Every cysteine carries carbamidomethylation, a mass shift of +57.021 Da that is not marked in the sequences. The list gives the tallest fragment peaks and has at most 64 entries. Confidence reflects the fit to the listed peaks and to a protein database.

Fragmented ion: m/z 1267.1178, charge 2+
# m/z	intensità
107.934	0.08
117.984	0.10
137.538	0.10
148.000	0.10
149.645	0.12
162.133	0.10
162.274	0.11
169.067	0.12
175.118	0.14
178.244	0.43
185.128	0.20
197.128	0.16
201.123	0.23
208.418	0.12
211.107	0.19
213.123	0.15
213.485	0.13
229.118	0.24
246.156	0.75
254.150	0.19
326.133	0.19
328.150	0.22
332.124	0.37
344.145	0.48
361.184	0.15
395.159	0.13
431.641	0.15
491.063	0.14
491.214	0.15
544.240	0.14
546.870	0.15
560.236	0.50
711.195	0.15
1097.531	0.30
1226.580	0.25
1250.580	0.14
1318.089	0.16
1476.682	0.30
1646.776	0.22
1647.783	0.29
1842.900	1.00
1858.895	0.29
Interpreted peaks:
| m/z | ion |
|---|---|
| 175.118 | y1 +R |
| 246.156 | y2 +A |
| 361.184 | y3 +D |
| 1097.531 | y9 |
| 1226.580 | y10 +E |
| 1476.682 | y12 +SY |
| 1646.776 | y14 +GL |
| 1842.900 | y16 +PV |
| 229.118 | b2 +[Acetyl]-SV |
| 344.145 | b3 +D |
| 491.214 | b4 +F |
| 211.107 | b2-H2O |
| 326.133 | b3-H2O |
| 560.236 | b5-H2O |
| 201.123 | a2 |
| 197.128 | int(PV) |
| 254.150 | int(PVG) |
| 1647.783 | y14 isotope |
Best hit: [Acetyl]-SVDFSIPVGLSYEYANFQLDAR
Match probability: 85%
Mods: acetylation on the N-terminus | Theoretical neutral mass: 2532.2173 Da | Precursor error: +1.5 ppm | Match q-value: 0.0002 | Neutral mass: 2532.221 Da

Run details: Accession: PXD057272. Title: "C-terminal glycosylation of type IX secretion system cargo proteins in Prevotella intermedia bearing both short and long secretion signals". Sampled organism(s): Prevotella intermedia ATCC 25611 = DSM 20706. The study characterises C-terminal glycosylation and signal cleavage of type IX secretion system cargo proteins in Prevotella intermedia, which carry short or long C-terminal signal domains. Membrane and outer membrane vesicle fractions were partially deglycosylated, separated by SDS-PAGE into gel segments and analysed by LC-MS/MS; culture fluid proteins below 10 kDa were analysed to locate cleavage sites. Experimental condition: strain: ATCC 25611; medium: brain-heart infusion and tryptic soy broth with hemin, vitamin K and cysteine; time: 24 h growth. The peptides result from digestion with trypsin. Instrument: Orbitrap Fusion Lumos.